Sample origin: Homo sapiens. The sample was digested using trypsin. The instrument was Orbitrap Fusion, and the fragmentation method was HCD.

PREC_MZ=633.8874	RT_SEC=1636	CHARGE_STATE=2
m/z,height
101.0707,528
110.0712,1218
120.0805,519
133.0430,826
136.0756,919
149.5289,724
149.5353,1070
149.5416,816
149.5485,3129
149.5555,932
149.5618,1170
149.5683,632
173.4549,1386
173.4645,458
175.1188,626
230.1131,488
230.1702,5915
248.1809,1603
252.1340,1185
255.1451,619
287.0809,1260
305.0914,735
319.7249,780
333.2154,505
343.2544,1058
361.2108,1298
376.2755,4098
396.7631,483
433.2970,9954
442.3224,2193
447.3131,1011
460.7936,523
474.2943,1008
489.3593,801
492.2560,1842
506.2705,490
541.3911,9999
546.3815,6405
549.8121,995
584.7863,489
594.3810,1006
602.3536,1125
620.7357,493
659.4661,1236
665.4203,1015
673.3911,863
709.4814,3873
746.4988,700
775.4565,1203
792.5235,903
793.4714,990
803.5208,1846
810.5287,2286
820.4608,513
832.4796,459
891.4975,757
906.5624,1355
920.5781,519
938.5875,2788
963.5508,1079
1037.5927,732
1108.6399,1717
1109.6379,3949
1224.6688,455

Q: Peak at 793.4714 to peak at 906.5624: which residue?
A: Spacing 113.0910 -> leucine or isoleucine (L/I), residue mass 113.0841.

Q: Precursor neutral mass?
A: 1265.760 Da, which is the difference m/z − 1.00728 multiplied by 2.

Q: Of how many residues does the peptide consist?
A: A total of 7 residues.

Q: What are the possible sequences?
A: [+229.1629]-MLQAFAK[+229.1629], confident, 99%

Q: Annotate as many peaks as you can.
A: 376.2755 -> y1 +K[+229.1629] | 447.3131 -> y2 +A | 594.3810 -> y3 +F | 665.4203 -> y4 +A | 333.2154 -> y4^2 | 793.4714 -> y5 +Q | 906.5624 -> y6 +L | 361.2108 -> b1 +[+229.1629]-M | 474.2943 -> b2 +L | 602.3536 -> b3 +Q | 673.3911 -> b4 +A | 820.4608 -> b5 +F | 891.4975 -> b6 +A | 101.0707 -> Q immonium | 120.0805 -> F immonium | 230.1702 -> tag ion
Probable co-eluting peptide: [+229.1629]-LVVPATQC[+57.0215]GSLIGK[+229.1629] (3+), giving 433.2970 -> y2 | 442.3224 -> b2 | 541.3911 -> b3 | 546.3815 -> y3 | 659.4661 -> y4 | 709.4814 -> b5 | 746.4988 -> y5 | 803.5208 -> y6 | 810.5287 -> b6 | 938.5875 -> b7 | 963.5508 -> y7